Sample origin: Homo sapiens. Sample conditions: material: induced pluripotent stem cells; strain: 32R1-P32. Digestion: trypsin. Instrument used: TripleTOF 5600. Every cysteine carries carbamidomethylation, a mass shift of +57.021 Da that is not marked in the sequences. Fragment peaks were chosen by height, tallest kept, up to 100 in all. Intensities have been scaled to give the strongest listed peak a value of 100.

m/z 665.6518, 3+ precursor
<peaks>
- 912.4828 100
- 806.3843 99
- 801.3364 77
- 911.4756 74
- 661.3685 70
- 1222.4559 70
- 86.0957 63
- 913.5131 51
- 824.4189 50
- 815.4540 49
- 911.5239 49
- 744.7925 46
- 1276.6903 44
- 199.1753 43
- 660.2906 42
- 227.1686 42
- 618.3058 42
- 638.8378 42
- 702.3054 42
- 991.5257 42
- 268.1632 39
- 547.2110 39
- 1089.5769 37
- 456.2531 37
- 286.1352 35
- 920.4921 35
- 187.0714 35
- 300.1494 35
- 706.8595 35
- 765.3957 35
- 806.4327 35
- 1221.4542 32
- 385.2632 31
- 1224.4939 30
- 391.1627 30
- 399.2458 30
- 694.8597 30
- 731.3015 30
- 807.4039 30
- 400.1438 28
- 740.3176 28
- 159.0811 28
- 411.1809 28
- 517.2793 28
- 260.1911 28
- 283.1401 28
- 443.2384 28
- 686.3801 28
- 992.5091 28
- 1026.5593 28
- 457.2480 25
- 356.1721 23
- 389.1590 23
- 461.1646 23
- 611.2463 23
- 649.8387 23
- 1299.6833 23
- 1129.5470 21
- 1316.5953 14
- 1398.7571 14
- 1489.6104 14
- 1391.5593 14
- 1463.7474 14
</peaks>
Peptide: SLSPFFSEEFYFEIPR (prob. 0.90)
Monoisotopic mass: 1993.9462 Da
Matched intensity: 12%
From protein: Ras GTPase-activating protein 2 (RASA2, Q15283)
Observed mass: 1993.934 Da
Residues whose order the peaks leave open: S1-F6, S7-F10, F12-E13, I14-R16
Fragment ions: [(385.2632, "y3"), (661.3685, "y5"), (824.4189, "y6"), (1316.5953, "y10"), (806.4327, "y6-H2O"), (807.4039, "y6-NH3"), (86.0957, "immonium L/I")]